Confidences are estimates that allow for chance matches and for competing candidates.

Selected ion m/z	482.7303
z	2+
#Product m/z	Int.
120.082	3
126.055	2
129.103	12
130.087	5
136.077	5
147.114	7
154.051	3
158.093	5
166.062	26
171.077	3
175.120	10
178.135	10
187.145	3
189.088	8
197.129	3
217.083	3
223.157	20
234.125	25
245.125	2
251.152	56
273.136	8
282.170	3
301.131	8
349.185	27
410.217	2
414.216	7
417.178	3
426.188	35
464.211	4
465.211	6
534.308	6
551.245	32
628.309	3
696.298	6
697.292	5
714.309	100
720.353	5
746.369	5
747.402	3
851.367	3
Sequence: LHYSDSSR - almost certain, 99%
Molecular formula: C40H61N13O15
Intensity explained: 69%
Bonds covered: 6 of 7
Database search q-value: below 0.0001
Stretches of unproven order: none
Fragment ions:
m/z 136.077: imm. Y
m/z 158.093: y1-NH3
m/z 175.120: y1
m/z 223.157: a2
m/z 245.125: y2-NH3
m/z 251.152: b2
m/z 273.136: internal HY-CO
m/z 301.131: internal HY
m/z 349.185: y3
m/z 414.216: b3
m/z 417.178: y7-H2O++
m/z 426.188: y7++
m/z 464.211: y4
m/z 551.245: y5
m/z 696.298: y6-H2O
m/z 714.309: y6
m/z 851.367: y7

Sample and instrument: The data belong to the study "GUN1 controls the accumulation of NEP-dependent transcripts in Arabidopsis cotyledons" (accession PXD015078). Material from Arabidopsis thaliana was analysed. Soluble proteins from ground 6 DAS seedlings in HEPES buffer, short SDS-PAGE, in-gel trypsin digestion; nanoLC on a 40 cm C18 column, 60 min gradient, Q Exactive HF DDA (top 30). The sample: strain: Col-0; genotype: wild type; material: seedlings (cotyledons); treatment: lincomycin; time: 6 days after sowing; extract: soluble protein fraction. Enzymatic digestion was performed using trypsin.